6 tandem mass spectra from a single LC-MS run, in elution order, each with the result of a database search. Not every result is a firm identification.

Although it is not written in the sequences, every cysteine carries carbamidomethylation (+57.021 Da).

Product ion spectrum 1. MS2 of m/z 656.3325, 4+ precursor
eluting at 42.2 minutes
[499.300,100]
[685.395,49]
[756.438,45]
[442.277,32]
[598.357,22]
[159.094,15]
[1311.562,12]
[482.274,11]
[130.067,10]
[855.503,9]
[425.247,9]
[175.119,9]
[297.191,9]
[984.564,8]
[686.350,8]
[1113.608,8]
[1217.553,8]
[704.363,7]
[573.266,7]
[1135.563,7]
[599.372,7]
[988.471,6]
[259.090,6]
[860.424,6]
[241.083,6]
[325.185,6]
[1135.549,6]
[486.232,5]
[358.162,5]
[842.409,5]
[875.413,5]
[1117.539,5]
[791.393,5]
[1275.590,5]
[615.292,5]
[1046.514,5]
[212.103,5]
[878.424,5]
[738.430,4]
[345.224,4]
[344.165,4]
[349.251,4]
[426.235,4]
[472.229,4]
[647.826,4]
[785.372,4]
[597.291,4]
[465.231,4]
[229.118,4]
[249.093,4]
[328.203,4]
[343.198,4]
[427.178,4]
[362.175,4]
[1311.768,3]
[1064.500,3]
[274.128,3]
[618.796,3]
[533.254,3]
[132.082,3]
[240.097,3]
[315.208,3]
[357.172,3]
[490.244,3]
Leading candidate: AGTIM[Oxidation]TLSSWATSSVEEVASVGPGIR
How sure: 99%
Modifications: oxidation on M5; Calculated monoisotopic mass: 2621.3007 Da; Order taken from the database: A1-I4, M5-L7, T12-V15, G24-I25
Explained peaks: 159.094 -> W immonium, 175.119 -> y1, 212.103 -> b3-18, 229.118 -> internal VE, 241.083 -> internal EE-18, 249.093 -> internal M[Oxidation]T, 259.090 -> internal EE, 325.185 -> b4-18, 328.203 -> y3-17, 343.198 -> b4, 344.165 -> internal TIM[Oxidation]-18, 345.224 -> y3, 358.162 -> internal VEE, 362.175 -> internal TIM[Oxidation], 425.247 -> y4-17, 426.235 -> b5-64, 442.277 -> y4, 472.229 -> b5-18, 482.274 -> y5-17, 499.300 -> y5, 573.266 -> b6-18, 598.357 -> y6, 685.395 -> y7, 686.350 -> b7-18, 704.363 -> b7, 738.430 -> y8-18, 756.438 -> y8, 791.393 -> b8, 855.503 -> y9, 860.424 -> b9-18, 878.424 -> b9, 984.564 -> y10, 1046.514 -> b10-18, 1064.500 -> b10, 1113.608 -> y11, 1117.539 -> b11-18, 1135.549 -> b11

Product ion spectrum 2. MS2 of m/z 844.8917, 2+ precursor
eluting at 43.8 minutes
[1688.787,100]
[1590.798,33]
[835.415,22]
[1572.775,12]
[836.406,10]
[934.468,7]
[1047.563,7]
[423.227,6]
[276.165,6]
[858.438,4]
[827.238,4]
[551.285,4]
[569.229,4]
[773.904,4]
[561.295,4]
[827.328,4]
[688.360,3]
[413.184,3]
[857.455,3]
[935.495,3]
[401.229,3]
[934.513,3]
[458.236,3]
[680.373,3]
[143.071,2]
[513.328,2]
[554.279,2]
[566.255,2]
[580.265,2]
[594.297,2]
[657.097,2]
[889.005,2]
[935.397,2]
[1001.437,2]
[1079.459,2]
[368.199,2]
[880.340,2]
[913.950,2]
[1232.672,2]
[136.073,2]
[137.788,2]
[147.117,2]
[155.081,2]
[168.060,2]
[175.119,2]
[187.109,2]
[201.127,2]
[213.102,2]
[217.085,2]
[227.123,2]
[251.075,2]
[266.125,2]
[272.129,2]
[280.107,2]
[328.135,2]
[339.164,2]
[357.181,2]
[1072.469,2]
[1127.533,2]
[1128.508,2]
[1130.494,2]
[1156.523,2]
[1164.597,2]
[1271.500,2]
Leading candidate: S[Phospho]TTSGQLVFHQFTR
How sure: 55%
Runners-up: ST[Phospho]TSGQLVFHQFTR - 20%; STT[Phospho]SGQLVFHQFTR - 15%; STTS[Phospho]GQLVFHQFTR - 10%
Explained peaks, assuming the first: 175.119 -> y1, 272.129 -> b3-98, 276.165 -> y2, 423.227 -> y3, 551.285 -> y4, 688.360 -> y5, 835.415 -> y6, 934.468 -> y7, 1001.437 -> b9, 1047.563 -> y8, 1232.672 -> y10

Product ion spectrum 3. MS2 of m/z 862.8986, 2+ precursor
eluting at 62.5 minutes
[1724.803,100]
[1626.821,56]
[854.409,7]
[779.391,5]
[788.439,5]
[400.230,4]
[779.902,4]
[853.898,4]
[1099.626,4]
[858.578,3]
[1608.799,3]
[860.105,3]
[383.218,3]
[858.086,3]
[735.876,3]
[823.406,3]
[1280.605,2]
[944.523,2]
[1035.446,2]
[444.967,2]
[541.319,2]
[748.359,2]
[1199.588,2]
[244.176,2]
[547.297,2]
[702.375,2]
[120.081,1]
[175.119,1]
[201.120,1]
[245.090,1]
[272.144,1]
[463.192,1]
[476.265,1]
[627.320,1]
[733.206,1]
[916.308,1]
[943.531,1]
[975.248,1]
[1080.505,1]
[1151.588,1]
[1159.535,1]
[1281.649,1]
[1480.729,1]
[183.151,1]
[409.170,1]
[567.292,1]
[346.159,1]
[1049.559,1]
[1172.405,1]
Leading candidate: S[Phospho]SGAGADRPLWFPGAR
How sure: 85%
Modifications: phosphorylation on S1; Calculated monoisotopic mass: 1723.7832 Da; Order taken from the database: G3-D7, P9-W11, P13-A15
Explained peaks: 120.081 -> F immonium, 175.119 -> y1, 400.230 -> y4, 547.297 -> y5, 735.876 -> y14^2, 779.391 -> y15^2, 853.898 -> prec-18^2, 943.531 -> y8, 1080.505 -> b11-98, 1099.626 -> y9

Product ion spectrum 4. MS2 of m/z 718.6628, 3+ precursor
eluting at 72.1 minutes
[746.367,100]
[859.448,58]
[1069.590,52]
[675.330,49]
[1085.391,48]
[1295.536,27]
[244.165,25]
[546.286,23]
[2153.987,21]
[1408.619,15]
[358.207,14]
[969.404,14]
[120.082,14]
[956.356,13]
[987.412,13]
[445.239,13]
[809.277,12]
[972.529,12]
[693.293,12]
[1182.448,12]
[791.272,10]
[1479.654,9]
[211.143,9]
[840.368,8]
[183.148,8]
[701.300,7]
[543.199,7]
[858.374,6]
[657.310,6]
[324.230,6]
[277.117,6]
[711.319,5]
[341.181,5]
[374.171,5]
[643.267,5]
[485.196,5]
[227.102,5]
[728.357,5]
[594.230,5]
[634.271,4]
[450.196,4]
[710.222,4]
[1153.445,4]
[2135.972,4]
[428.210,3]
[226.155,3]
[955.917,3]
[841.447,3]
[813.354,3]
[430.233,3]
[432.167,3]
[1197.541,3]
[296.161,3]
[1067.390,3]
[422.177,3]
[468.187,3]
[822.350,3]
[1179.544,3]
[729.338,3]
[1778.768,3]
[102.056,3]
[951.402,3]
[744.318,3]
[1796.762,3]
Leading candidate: SSSS[Phospho]HGSVFEPLLAETSNPK
How sure: 25%
Runners-up: SSS[Phospho]SHGSVFEPLLAETSNPK - 25%; SS[Phospho]SSHGSVFEPLLAETSNPK - 25%; S[Phospho]SSSHGSVFEPLLAETSNPK - 20%
Explained peaks, assuming the first: 102.056 -> E immonium, 120.082 -> F immonium, 183.148 -> internal PL-28, 211.143 -> internal PL, 226.155 -> y2-18, 227.102 -> internal EP, 244.165 -> y2, 277.117 -> internal FE, 324.230 -> internal PLL, 341.181 -> y3-17, 358.207 -> y3, 374.171 -> internal FEP, 428.210 -> y4-17, 430.233 -> y8^2, 445.239 -> y4, 468.187 -> b5-98, 543.199 -> b10^2, 546.286 -> y5, 657.310 -> y6-18, 675.330 -> y6, 710.222 -> b7, 711.319 -> b8-98, 728.357 -> y7-18, 729.338 -> y7-17, 746.367 -> y7, 791.272 -> b8-18, 809.277 -> b8, 841.447 -> y8-18, 858.374 -> b9-98, 859.448 -> y8, 955.917 -> b18^2, 956.356 -> b9, 972.529 -> y9, 987.412 -> b10-98, 1067.390 -> b10-18, 1069.590 -> y10, 1085.391 -> b10, 1182.448 -> b11, 1197.541 -> b12-98, 1295.536 -> b12, 1408.619 -> b13, 1479.654 -> b14, 1778.768 -> b17-18, 1796.762 -> b17

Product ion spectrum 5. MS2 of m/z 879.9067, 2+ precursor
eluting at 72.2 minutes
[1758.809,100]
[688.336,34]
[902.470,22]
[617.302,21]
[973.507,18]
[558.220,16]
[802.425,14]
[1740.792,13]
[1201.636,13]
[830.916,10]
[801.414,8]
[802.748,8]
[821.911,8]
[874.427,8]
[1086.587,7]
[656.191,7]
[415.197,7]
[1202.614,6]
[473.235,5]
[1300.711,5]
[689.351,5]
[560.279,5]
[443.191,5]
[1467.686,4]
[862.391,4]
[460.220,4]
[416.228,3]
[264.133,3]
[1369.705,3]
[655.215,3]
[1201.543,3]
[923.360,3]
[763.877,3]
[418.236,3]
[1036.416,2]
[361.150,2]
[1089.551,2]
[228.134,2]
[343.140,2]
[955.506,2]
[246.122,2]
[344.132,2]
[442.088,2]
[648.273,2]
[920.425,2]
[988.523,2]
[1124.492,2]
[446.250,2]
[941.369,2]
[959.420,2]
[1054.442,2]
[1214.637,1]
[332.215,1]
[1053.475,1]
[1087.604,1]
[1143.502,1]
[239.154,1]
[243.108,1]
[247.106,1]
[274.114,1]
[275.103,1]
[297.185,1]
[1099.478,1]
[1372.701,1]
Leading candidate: QYS[Phospho]VDLATIAGSGPSGR
How sure: 99%
Modifications: phosphorylation on S3; Calculated monoisotopic mass: 1757.7985 Da; Order taken from the database: Q1-Y2, S12-G13, P14-R17
Explained peaks: 264.133 -> a2, 274.114 -> b2-18, 275.103 -> b2-17, 361.150 -> b3-98, 416.228 -> y4, 460.220 -> b4-98, 560.279 -> y6, 617.302 -> y7, 655.215 -> b5-18, 656.191 -> b5-17, 688.336 -> y8, 801.414 -> y9, 830.916 -> prec-98^2, 902.470 -> y10, 941.369 -> b8-17, 955.506 -> y11-18, 973.507 -> y11, 1053.475 -> b9-18, 1054.442 -> b9-17, 1086.587 -> y12, 1124.492 -> b10-18, 1201.636 -> y13, 1300.711 -> y14, 1369.705 -> y15-98, 1467.686 -> y15, 1758.809 -> prec

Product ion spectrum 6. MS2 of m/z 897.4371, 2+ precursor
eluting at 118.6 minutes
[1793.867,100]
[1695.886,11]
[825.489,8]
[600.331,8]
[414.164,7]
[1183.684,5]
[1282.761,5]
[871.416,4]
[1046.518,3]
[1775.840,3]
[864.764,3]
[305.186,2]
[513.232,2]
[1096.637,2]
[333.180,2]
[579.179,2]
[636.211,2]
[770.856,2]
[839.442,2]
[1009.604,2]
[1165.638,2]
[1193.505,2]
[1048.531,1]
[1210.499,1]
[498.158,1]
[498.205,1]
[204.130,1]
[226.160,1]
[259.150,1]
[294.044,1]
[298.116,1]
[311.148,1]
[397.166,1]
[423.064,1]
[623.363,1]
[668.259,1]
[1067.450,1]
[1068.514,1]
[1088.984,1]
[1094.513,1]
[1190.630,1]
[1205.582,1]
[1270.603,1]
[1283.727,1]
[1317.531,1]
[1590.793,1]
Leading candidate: S[Phospho]GSEAVSSLAPKPAVEGK
How sure: 75%
Runners-up: SGS[Phospho]EAVSSLAPKPAVEGK - 15%
Explained peaks, assuming the first: 204.130 -> y2, 294.044 -> b3-18, 333.180 -> y3, 414.164 -> b5-98, 513.232 -> b6-98, 600.331 -> y6, 825.489 -> y8, 871.416 -> b10-98, 1009.604 -> y10, 1096.637 -> y11, 1165.638 -> y12-18, 1183.684 -> y12, 1282.761 -> y13, 1793.867 -> prec

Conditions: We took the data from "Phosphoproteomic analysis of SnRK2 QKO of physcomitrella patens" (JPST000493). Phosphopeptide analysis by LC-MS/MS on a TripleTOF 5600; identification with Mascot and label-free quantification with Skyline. Conditions of this sample: organism: Physcomitrella patens. Proteins were digested with trypsin. What were the spectra measured on? TripleTOF 5600.